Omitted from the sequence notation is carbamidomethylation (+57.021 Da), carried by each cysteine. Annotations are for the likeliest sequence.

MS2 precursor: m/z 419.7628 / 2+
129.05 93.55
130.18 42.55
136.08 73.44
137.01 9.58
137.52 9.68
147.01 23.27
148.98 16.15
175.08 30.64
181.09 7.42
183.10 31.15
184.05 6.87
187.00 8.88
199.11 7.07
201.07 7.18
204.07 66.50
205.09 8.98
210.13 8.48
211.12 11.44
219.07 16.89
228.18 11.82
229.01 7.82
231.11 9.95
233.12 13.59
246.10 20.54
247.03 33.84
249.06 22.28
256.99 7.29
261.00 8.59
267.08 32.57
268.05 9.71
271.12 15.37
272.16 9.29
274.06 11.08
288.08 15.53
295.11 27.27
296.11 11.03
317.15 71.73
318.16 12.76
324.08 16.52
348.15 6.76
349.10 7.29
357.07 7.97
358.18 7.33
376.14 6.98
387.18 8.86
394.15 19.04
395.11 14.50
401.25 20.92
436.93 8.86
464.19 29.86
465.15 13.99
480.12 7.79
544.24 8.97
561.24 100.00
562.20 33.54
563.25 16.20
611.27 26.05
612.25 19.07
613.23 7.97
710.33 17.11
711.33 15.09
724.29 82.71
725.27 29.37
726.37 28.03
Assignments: 147.01 y_1 +K, 204.07 y_2 +G, 317.15 y_3 +L, 464.19 y_4 +F, 611.27 y_5 +F, 710.33 y_6 +V, 228.18 b_2 +KV, 129.05 y_1-H2O, 187.00 y_2-NH3, 210.13 b_2-H2O, 211.12 b_2-NH3, 357.07 b_3-H2O
Proposed peptides:
* KVFFLGK | 0.99
PTMs: none
Elemental formula: C43H67N9O8
Calculated mass: 837.5113 Da
Precursor mass error: -0.3 ppm
Protein match: Glycosyl transferase, family 2 (Tery_3434, Q10YZ7)
Residues: 117-123
Neutral mass: 837.511 Da

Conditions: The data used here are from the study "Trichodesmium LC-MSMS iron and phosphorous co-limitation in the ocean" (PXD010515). Organism(s): Trichodesmium erythraeum IMS101. Experimental condition: strain: IMS101. Digestion protease: trypsin. Instrument | Orbitrap Fusion. Fragment m/z values are accurate only to about 0.5.